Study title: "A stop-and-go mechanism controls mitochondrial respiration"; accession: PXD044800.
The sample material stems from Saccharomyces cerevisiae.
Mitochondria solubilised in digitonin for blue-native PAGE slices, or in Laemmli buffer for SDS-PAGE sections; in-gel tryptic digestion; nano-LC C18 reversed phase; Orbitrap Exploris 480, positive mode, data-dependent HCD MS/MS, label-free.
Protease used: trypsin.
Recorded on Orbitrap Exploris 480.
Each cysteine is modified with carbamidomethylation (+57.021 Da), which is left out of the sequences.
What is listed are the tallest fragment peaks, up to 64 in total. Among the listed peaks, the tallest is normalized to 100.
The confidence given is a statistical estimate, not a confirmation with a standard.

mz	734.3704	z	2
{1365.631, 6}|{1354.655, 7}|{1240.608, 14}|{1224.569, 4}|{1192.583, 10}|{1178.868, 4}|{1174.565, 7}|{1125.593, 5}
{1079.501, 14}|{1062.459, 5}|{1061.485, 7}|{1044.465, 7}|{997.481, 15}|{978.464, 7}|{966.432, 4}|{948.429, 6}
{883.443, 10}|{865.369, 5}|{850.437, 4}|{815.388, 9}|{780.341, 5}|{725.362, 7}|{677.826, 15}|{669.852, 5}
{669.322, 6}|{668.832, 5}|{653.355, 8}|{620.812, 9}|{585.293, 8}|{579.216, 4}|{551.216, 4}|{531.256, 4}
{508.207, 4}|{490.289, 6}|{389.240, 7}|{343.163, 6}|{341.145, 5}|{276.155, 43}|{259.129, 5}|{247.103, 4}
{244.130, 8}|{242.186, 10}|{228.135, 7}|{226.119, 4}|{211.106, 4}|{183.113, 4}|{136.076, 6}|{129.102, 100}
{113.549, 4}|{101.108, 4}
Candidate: INDKNTEYTLKE [99%]
Precursor error: +0.7 ppm; Intensity explained: 61%; Measured neutral mass: 1466.726 Da; Order not fixed by the main ion series: T6-E7, K11-E12
Ion assignments: 276.155 y2, 677.826 y11++, 997.481 y8, 1079.501 b9, 1240.608 y10, 242.186 int(LK), 1192.583 b10, 883.443 y7, 815.388 b7, 620.812 y10++, 244.130 int(DK), 653.355 y5, 585.293 b5, 389.240 y3, 1174.565 b10-H2O, 228.135 b2, 978.464 b8, 1354.655 y11, 725.362 precursor-H2O++, 1061.485 b9-H2O, 669.322 b6-NH3, 343.163 b3, 490.289 y4, 136.076 Imm-Y, 259.129 y2-NH3, 1062.459 b9-NH3, 1125.593 y9, 668.832 y11-H2O++, 531.256 b9-H2O++, 508.207 int(NTEY), 211.106 b2-NH3, 101.108 Imm-K